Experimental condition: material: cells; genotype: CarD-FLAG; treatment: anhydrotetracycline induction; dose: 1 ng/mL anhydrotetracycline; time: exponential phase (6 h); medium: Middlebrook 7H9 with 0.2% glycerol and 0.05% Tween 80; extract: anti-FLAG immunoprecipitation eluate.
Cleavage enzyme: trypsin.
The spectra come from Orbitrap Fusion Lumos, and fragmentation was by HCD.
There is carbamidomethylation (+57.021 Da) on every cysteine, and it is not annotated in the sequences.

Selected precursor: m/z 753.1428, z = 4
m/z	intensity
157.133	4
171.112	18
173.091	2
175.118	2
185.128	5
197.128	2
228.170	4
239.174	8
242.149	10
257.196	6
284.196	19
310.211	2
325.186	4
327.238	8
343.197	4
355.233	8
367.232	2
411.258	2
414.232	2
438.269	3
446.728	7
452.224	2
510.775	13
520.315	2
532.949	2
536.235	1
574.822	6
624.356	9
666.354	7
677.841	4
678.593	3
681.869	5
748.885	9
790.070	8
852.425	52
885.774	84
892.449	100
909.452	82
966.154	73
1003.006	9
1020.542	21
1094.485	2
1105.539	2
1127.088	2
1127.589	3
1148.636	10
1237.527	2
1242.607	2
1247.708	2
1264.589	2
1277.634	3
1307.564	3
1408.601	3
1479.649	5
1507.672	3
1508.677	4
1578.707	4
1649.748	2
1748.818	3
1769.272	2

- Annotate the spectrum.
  {"175.118": "y(1) +R", "452.224": "y(3) +NY", "666.354": "y(5) +TI", "892.449": "y(7) +PE", "446.728": "y(7)^2+", "1020.542": "y(8) +K", "510.775": "y(8)^2+", "1148.636": "y(9) +K", "574.822": "y(9)^2+", "1247.708": "y(10) +V", "624.356": "y(10)^2+", "532.949": "y(13)^3+ +YGE", "1127.088": "y(18)^2+", "790.070": "y(19)^3+ +D", "1277.634": "y(21)^2+ +AD", "885.774": "y(22)^3+ +T", "909.452": "y(23)^3+ +A", "966.154": "y(25)^3+ +GL", "171.112": "b(2) +IG", "284.196": "b(3) +L", "355.233": "b(4) +A", "438.269": "b(5)-18", "327.238": "a(4)", "748.885": "precursor-17^4+", "157.133": "LA-28 internal", "173.091": "AT internal", "185.128": "LA internal", "228.170": "VK internal", "242.149": "GLA internal", "257.196": "KK internal", "343.197": "GLAT internal", "414.232": "GEVK internal", "1127.589": "y(18)^2+ M+1"}

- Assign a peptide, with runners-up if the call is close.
    IGLATADDIRNWSYGEVKKPETINYR, probability 0.99

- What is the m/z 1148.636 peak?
  m/z 1148.636 corresponds to y(9), i.e. the last 9 residues (KKPETINYR), charge 1+.

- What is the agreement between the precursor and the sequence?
  Compared with the calculated m/z (753.1412), the error amounts to +2.2 ppm.

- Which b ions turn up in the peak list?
  b2, b3 and b4.